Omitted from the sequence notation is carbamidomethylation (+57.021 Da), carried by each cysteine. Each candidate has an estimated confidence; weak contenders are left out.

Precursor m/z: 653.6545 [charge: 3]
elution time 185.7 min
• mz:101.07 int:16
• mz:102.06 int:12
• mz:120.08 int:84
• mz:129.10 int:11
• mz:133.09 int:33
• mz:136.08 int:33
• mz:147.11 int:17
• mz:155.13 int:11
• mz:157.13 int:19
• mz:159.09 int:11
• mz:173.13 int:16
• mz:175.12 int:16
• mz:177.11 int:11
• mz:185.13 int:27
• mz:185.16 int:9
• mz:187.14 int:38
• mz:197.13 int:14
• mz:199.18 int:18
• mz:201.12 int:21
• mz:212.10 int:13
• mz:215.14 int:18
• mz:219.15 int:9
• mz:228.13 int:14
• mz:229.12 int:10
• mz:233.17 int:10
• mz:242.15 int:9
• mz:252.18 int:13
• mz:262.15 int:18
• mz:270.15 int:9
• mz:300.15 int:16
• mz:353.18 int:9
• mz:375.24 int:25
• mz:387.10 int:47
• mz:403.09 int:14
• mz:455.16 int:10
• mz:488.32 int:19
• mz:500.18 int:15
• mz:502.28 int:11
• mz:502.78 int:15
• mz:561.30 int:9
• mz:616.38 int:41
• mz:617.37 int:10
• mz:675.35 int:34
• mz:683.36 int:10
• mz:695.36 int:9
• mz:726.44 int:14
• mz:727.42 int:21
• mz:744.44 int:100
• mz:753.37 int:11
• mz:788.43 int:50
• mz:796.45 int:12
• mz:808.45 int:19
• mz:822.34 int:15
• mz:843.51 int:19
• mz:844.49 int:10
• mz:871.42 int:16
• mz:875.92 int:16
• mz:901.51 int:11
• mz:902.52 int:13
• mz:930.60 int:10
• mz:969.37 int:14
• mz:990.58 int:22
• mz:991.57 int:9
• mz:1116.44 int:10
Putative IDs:
1. LADYCAGAM(ox)FVQQLLSR (very high)
Modifications: oxidation on M9 | Formula: C85H135N23O26S2 | Calculated monoisotopic mass: 1957.9390 Da | Matched intensity: 48% | Bond coverage: 11 of 16
Assigned peaks: 101.07 -> immonium Q, 120.08 -> immonium F, 136.08 -> immonium Y, 157.13 -> a2, 173.13 -> internal LS-CO, 175.12 -> y1, 185.13 -> b2, 201.12 -> internal LS, 228.13 -> internal VQ, 242.15 -> internal QL, 262.15 -> y2, 300.15 -> b3, 375.24 -> y3, 488.32 -> y4, 616.38 -> y5, 726.44 -> y6-H2O, 727.42 -> y6-NH3, 744.44 -> y6, 822.34 -> b8, 843.51 -> y7, 969.37 -> b9, 990.58 -> y8, 1116.44 -> b10

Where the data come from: Organism(s): Homo sapiens. The protease used was trypsin. Acquired with HCD fragmentation.